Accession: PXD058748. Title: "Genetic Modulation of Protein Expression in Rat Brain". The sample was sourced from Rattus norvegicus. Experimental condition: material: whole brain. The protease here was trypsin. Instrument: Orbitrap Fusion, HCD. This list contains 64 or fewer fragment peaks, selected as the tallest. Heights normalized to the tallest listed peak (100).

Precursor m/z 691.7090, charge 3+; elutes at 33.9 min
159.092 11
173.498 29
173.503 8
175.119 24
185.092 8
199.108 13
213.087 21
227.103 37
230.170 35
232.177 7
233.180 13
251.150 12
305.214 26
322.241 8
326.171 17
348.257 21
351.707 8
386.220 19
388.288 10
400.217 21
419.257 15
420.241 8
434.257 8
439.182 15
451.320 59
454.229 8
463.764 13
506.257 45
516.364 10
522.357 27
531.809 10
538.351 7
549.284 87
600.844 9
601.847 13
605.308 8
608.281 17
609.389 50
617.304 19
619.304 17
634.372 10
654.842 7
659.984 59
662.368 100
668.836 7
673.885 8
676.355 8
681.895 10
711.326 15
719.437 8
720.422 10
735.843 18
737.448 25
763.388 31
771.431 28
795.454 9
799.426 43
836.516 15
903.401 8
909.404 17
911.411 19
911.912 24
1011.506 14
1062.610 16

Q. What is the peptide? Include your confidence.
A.
1) [TMTpro]-EDLHPDPEVQSAK[TMTpro]: very high, 99%

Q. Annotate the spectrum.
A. 185.092 (int. PD-CO), 199.108 (int. PE-CO), 213.087 (int. PD), 227.103 (int. PE), 251.150 (int. LH), 305.214 (whole tag), 326.171 (int. PEV), 400.217 (b4++), 434.257 (b1), 439.182 (int. PDPE), 451.320 (y1), 454.229 (int. PEVQ), 506.257 (b6++), 522.357 (y2), 531.809 (y7++), 549.284 (b2), 609.389 (y3), 619.304 (b8++), 634.372 (a3), 662.368 (b3), 668.836 (b9++), 719.437 (y4-H2O), 720.422 (y4-NH3), 737.448 (y4), 771.431 (a4), 799.426 (b4), 836.516 (y5), 1011.506 (b6), 1062.610 (y7)

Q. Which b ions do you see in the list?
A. b1, b2, b3, b4, b6, b8 and b9.